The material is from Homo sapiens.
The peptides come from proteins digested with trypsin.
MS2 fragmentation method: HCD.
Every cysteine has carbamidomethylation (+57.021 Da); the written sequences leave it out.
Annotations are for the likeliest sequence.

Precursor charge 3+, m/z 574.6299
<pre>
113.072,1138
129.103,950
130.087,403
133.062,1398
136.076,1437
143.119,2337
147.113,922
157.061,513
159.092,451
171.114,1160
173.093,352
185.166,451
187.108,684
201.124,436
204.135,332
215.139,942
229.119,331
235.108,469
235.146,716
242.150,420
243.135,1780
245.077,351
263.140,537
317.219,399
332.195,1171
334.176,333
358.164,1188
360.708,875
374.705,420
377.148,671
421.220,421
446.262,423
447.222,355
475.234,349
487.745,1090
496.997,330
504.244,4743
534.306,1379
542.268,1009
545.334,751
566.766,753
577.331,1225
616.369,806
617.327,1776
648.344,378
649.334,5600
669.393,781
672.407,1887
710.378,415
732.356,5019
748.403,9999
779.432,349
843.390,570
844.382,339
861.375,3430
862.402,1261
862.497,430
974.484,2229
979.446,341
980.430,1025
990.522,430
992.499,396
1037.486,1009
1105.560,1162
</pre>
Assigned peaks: y1 +K = 147.113 | y3 +GQ = 332.195 | y4 +D = 447.222 | y5 +G = 504.244 | y6 +L = 617.327 | y7 +D = 732.356 | y9 +LE = 974.484 | y9(2+) = 487.745 | b3 +RYT = 421.220 | b4 +L = 534.306 | b5 +N[Deamidated] = 649.334 | b6 +V = 748.403 | b6(2+) = 374.705 | b8 +LE = 990.522 | b9 +D = 1105.560 | y1-18 = 129.103 | y1-17 = 130.087 | y8-18 = 843.390 | int LG-28 = 143.119 | int LG = 171.114 | int LN[Deamidated]-28 = 201.124 | int TL = 215.139 | int LN[Deamidated] = 229.119 | int LE = 243.135 | int ED = 245.077 | int LED = 358.164 | immonium Y = 136.076
First choice: RYTLN[Deamidated]VLEDLGDGQK
Confidence: 99%
Alternative assignments: none close
Modifications: deamidation on N5 | Elemental formula: C74H120N20O27 | Monoisotopic mass: 1720.8632 Da | Cleavages seen: 10 of 14 | From protein: Plastin-3 (PLS3, P13797) | Taxon: Homo sapiens | Neutral mass: 1720.868 Da